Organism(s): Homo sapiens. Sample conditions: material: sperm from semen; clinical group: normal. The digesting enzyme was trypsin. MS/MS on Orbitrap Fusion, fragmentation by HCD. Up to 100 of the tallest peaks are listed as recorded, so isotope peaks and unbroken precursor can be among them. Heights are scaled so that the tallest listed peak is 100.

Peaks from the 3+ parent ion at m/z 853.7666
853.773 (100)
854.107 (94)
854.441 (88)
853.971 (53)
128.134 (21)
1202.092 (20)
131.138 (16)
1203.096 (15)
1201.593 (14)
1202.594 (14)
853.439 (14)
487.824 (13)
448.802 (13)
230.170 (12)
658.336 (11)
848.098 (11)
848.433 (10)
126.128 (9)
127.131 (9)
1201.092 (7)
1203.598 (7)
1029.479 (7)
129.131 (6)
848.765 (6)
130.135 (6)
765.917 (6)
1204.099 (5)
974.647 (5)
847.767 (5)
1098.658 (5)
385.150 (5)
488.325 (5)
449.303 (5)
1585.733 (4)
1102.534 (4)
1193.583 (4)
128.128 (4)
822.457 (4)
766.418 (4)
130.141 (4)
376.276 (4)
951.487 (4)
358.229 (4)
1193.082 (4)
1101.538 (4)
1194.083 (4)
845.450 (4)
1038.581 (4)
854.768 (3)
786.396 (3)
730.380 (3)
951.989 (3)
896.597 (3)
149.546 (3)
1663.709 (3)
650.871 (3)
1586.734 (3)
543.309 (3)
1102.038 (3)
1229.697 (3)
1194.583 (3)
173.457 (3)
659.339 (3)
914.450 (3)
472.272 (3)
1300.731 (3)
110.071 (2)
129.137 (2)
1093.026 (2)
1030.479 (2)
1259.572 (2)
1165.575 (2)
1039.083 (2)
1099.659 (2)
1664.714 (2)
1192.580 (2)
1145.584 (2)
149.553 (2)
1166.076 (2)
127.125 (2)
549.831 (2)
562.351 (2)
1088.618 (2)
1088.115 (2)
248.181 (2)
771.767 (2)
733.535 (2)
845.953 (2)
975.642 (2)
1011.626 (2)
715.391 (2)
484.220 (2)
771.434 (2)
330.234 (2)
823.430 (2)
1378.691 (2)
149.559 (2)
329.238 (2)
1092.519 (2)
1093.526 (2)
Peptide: [TMT6plex]-QNADQQDTEAMSDYK[TMT6plex]K[TMT6plex] (prob. 0.99)
Elemental formula: C99[13C]12H178N25[15N]3O38S
Calculated monoisotopic mass: 2558.2891 Da
Precursor error: -4.4 ppm
Share of listed intensity explained: 68%
Bond coverage: 15 of 15
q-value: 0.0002
Taxon: Homo sapiens
Fragment assignments: y1 = 376.276, y2 = 733.535, y3 = 896.597, y3++ = 448.802, y4 = 1011.626, y5 = 1098.658, y5++ = 549.831, y6 = 1229.697, y7 = 1300.731, y7++ = 650.871, y8++ = 715.391, y9++ = 765.917, y10++ = 823.430, y12++ = 951.487, y15++ = 1101.538, b1 = 358.229, b2 = 472.272, b3 = 543.309, b4 = 658.336, b5 = 786.396, b6 = 914.450, b7 = 1029.479, b9 = 1259.572, b13 = 1663.709, b15++ = 1092.519, a1 = 330.234, parent-H2O+++ = 847.767, parent-NH3+++ = 848.098, parent+++ = 853.773, intact tag = 230.170, tag reporter = 126.128, tag reporter = 127.125, tag reporter = 127.131, tag reporter = 128.128, tag reporter = 128.134, tag reporter = 129.131, tag reporter = 129.137, tag reporter = 130.135, tag reporter = 130.141, tag reporter = 131.138, y3++ M+1 = 449.303, b4 M+1 = 659.339, y9++ M+1 = 766.418, parent-NH3+++ M+1 = 848.433, parent-NH3+++ M+2 = 848.765, parent+++ M+1 = 854.107, parent+++ M+2 = 854.441, parent+++ M+3 = 854.768, y12++ M+1 = 951.989, b7 M+1 = 1030.479, b15++ M+1 = 1093.026, b15++ M+2 = 1093.526, y5 M+1 = 1099.659, y15++ M+1 = 1102.038, y15++ M+2 = 1102.534, b13 M+1 = 1664.714